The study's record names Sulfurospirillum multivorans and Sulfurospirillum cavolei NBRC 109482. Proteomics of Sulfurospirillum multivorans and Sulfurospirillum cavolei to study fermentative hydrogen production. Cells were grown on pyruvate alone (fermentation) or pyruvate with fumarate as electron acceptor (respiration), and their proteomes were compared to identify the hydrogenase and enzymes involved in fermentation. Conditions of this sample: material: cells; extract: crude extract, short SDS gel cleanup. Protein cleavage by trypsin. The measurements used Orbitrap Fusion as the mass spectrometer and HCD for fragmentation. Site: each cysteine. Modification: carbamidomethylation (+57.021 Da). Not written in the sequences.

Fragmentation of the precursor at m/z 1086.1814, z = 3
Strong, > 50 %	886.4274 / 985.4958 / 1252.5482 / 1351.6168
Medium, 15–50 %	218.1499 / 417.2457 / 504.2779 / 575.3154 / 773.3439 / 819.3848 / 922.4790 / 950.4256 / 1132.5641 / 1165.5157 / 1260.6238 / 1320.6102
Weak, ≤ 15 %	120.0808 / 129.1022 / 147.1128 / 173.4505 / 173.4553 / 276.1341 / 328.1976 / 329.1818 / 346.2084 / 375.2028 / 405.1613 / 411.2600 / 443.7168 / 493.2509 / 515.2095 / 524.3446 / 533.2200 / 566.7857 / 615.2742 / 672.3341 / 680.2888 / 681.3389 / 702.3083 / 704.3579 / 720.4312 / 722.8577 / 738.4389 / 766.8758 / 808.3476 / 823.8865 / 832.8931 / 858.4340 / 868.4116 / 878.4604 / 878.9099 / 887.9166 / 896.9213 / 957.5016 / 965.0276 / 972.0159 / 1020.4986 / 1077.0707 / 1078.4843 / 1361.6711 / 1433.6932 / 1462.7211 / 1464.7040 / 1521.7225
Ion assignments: 985.4958 -> b9; 1252.5482 -> y12; 886.4274 -> b8; 1351.6168 -> y13; 1132.5641 -> b10; 1165.5157 -> y11; 504.2779 -> y5; 1260.6238 -> b11; 950.4256 -> y9; 819.3848 -> y8; 773.3439 -> b7; 575.3154 -> y6; 218.1499 -> y2; 417.2457 -> y4; 722.8577 -> b13-H2O^2; 1521.7225 -> y15; 704.3579 -> y7; 1078.4843 -> y10; 346.2084 -> y3; 276.1341 -> int(FQ); 493.2509 -> b9^2; 120.0808 -> immonium F; 858.4340 -> a8; 957.5016 -> a9; 681.3389 -> b12^2; 896.9213 -> b17^2; 1361.6711 -> b12; 887.9166 -> b17-H2O^2; 329.1818 -> y3-NH3; 147.1128 -> y1; 868.4116 -> b16^2; 129.1022 -> y1-H2O; 615.2742 -> b5; 1464.7040 -> y14; 823.8865 -> b15-H2O^2; 702.3083 -> b6; 443.7168 -> b8^2; 405.1613 -> int(TTSD); 672.3341 -> b12-H2O^2; 832.8931 -> b15^2; 328.1976 -> y3-H2O; 566.7857 -> b10^2; 1462.7211 -> b13; 375.2028 -> int(VFQ)
Interpretation: RAEEESAIVFQTTSDAGIVSSQMDEASAQAK
How sure: secure
Close rivals: none
PTMs: none
Formula: C134H218N38O54S
Monoisotopic mass: 3255.5201 Da
Error: +0.7 ppm
Backbone bonds with an ion: 25 of 30
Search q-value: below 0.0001
From protein: Methyl-accepting chemotaxis protein (SMUL_0810, A0AA86DXJ5)
Protein positions: 284-314
Protein's organism: Sulfurospirillum multivorans
Order taken from the database: R1-E5, S14-D15